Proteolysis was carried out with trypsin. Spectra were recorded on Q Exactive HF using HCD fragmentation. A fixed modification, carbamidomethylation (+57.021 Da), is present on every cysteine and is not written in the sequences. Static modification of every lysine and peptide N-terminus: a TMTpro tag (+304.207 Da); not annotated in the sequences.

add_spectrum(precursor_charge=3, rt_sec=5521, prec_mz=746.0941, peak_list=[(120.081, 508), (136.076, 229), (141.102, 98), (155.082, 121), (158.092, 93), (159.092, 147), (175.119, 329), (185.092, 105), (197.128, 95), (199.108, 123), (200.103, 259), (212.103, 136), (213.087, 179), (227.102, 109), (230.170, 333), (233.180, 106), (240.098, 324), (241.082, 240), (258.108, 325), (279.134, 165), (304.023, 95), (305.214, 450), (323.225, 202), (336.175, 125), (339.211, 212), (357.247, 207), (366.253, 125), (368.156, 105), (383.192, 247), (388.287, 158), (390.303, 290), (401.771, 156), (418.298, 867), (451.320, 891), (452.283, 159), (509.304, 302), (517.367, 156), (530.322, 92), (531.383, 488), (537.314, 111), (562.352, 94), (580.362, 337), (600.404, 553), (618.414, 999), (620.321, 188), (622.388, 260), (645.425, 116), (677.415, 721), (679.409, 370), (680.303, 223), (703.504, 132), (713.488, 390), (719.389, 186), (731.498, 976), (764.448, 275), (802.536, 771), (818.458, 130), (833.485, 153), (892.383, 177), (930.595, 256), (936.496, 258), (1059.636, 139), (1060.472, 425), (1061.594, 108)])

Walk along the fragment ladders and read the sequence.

For precursor m/z 746.0941 and charge 3+: neutral mass 2235.260 Da.

y ions read from the C-terminal end; the starting point is water plus a proton (19.018):
y1 451.320: +432.302 = K(+304.21)
y2 580.362: +129.042 = E
y3 677.415: +97.053 = P
y4 764.448: +87.033 = S
y6 936.496: +172.048 = tentatively D + G, order unknown
Delta mass, final y ion to intact peptide (MH+): 1299.77 = a gap that this step does not resolve

The b ladder begins at 1.007 (a proton) and is read from the N-terminus:
b1 418.298: +417.291 = L/I with the terminal +304.21
b2 531.383: +113.085 = L/I
b3 618.414: +87.031 = S
b4 731.498: +113.084 = L/I
b5 802.536: +71.038 = A
b6 930.595: +128.059 = Q
b7 1059.636: +129.041 = E

Between the cleavages of b 1059.636 and y 936.496, by the precursor mass: 241.14 = tentatively L/I + Q, order unknown

From these steps alone: LLSLAQE[241.14][172.048]SPEK. L = Leu or Ile.

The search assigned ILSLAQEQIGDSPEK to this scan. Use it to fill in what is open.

Gap 241.14 -> QI (241.143)
Gap 172.048 -> GD (172.048)
Its calculated mass is 2235.261 Da, and the precursor gives 2235.260.

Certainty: secure, 99%
Fragment annotation: 185.092 [int. SP], 199.108 [int. PE-28], 200.103 [int. AQ], 227.102 [int. PE], 240.098 [int. QE-18], 258.108 [int. QE], 305.214 [whole tag], 339.211 [y(3)^2], 390.303 [a(1)], 418.298 [b(1)], 451.320 [y(1)], 531.383 [b(2)], 562.352 [y(2)-18], 580.362 [y(2)], 600.404 [b(3)-18], 618.414 [b(3)], 677.415 [y(3)], 703.504 [a(4)], 713.488 [b(4)-18], 731.498 [b(4)], 764.448 [y(4)], 802.536 [b(5)], 930.595 [b(6)], 936.496 [y(6)], 1059.636 [b(7)]